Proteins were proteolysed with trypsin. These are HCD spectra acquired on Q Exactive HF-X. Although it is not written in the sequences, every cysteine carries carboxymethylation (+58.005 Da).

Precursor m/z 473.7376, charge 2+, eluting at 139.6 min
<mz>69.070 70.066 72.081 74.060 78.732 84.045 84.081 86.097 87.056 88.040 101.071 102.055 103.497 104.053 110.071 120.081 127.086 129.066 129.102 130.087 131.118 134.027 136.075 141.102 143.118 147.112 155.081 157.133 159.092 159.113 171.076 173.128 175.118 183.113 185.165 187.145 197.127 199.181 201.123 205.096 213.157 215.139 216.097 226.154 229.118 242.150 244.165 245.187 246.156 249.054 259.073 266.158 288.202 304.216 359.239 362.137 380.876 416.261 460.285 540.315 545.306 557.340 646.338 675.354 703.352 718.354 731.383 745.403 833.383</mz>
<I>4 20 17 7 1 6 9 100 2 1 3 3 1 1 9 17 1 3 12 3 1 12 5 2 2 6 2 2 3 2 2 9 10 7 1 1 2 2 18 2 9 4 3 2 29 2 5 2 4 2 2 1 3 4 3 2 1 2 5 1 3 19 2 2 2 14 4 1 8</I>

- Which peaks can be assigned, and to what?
  175.118: y1, 246.156: y2, 359.239: y3, 460.285: y4, 557.340: y5, 718.354: y6, 833.383: y7, 229.118: b2, 540.315: y5-17, 201.123: a2, 362.137: a3, 187.145: int. TL-28, 197.127: int. TL-18, 215.139: int. TL, 259.073: int. CP, 70.066: imm. P, 74.060: imm. T, 86.097: imm. L/I, 88.040: imm. D

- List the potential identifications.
  IDCPTLAR
Estimated confidence: very strong, 99%
Close rivals: none

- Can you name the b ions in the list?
  b2.

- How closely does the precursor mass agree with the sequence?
  The error is +1.8 ppm, given a calculated m/z of 473.7368.

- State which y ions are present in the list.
  y1, y2, y3, y4, y5, y6 and y7.

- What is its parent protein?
  cGMP-dependent 3',5'-cyclic phosphodiesterase (Pde2a, Q922S4, Mus musculus), residues 633 to 640; number of other genes with the same peptide: 2.